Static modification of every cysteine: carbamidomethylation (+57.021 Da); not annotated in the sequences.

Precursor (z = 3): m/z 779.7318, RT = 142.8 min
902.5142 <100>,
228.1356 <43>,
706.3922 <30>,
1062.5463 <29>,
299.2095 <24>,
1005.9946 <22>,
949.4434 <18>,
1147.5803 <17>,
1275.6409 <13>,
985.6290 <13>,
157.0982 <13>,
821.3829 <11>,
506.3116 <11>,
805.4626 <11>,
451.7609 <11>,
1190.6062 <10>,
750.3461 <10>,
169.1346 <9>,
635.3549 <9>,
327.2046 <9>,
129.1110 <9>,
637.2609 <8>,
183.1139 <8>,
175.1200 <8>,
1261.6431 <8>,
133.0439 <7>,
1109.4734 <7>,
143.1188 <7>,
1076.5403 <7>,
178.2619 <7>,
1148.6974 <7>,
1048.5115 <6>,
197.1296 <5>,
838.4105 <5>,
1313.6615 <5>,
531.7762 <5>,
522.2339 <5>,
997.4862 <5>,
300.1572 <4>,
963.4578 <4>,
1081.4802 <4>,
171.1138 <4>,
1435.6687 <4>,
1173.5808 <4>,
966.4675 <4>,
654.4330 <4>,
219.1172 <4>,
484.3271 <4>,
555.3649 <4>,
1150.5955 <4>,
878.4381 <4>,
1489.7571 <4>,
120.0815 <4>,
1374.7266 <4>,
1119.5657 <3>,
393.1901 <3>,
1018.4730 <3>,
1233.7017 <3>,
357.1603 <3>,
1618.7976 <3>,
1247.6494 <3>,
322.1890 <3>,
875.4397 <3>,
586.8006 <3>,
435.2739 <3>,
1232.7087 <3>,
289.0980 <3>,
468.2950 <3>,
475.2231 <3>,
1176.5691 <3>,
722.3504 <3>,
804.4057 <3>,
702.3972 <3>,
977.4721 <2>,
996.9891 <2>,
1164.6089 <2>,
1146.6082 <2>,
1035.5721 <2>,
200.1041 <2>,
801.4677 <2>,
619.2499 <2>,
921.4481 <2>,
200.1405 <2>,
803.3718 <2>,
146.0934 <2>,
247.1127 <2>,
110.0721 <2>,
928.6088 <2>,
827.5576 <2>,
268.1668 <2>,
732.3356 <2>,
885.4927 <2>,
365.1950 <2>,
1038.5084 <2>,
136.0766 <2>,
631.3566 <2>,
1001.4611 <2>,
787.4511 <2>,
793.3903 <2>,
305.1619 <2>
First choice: VGAVPTGHEDLAQCPVAEALFR 99%
Chemical formula: C102H161N29O32S
Share of listed intensity explained: 72%
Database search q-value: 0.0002
Precursor neutral mass: 2336.174 Da
Marked peaks: {"y8": 902.51, "b3": 228.14, "y6": 706.39, "y9": 1062.55, "a4": 299.21, "y18^2": 1005.99, "b12": 1147.58, "b13": 1275.64, "b2": 157.10, "y4": 506.31, "y7": 805.46, "y8^2": 451.76, "y10": 1190.61, "VP-CO internal": 169.13, "y5": 635.35, "b4": 327.20, "PTGHED internal": 637.26, "y1": 175.12, "y11": 1261.64, "imm C(cam)": 133.04, "AV-CO internal": 143.12, "b11": 1076.54, "VP internal": 197.13, "y9^2": 531.78, "PTGHE internal": 522.23, "y18-NH3^2": 997.49, "DLA internal": 300.16, "b10": 963.46, "AV internal": 171.11, "b14": 1435.67, "y10-NH3": 1173.58, "y15^2": 878.44, "y13": 1489.76, "imm F": 120.08, "y12": 1374.73, "y21^2": 1119.57, "PTGH internal": 393.19, "CPV internal": 357.16, "y14": 1618.80, "a13": 1247.65, "y2": 322.19, "y10-H2O^2": 586.80, "y3": 435.27, "QC internal": 289.10, "y18-H2O^2": 996.99, "AQ internal": 200.10, "a3": 200.14, "imm H": 110.07, "AVP internal": 268.17, "y8-NH3": 885.49, "y7-H2O": 787.45, "y2-NH3": 305.16}

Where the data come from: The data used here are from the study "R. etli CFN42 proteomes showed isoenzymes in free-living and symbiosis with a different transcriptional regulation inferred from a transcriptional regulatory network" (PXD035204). The sample was prepared from Rhizobium etli CFN 42. Sample details: strain: CFN42; material: bacteroids from root nodules; setting: symbiosis with Phaseolus vulgaris; time: 18 days post-inoculation. The protease here was trypsin. For these measurements the instrument was LTQ and fragmentation was done by HCD.